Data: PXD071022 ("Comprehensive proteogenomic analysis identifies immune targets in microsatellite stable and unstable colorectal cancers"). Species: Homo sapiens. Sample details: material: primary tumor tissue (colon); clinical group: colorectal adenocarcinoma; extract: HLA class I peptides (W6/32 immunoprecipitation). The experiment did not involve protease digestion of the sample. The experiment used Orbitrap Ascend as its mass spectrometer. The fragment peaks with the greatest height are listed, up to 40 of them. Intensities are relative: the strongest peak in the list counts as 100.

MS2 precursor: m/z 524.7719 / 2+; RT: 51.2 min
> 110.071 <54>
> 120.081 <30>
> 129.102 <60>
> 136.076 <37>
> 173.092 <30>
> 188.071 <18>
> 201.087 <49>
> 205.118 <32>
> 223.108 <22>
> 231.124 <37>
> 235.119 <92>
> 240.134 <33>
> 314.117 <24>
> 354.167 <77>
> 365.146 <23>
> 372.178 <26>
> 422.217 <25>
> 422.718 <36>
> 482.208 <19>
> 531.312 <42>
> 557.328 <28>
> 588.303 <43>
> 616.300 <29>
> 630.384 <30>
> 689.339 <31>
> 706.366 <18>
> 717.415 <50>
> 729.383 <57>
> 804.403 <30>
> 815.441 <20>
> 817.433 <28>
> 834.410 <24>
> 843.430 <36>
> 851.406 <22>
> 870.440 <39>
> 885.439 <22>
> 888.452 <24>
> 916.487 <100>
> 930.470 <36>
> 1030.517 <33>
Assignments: 531.312 y5+ | 630.384 y6+ +V | 717.415 y7+ +S | 201.087 b2+ +EA | 888.452 b8+ | 314.117 b3-H2O+ | 870.440 b8-H2O+ | 173.092 a2+
Plausible peptides:
1. EAMSVEKIAA: 0.99
Formula: C44H77N11O16S
Monoisotopic mass: 1047.5270 Da
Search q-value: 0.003
Organism: Homo sapiens
Measured neutral mass: 1047.529 Da
Order not shown by the fragments: E1-A2, E6-I8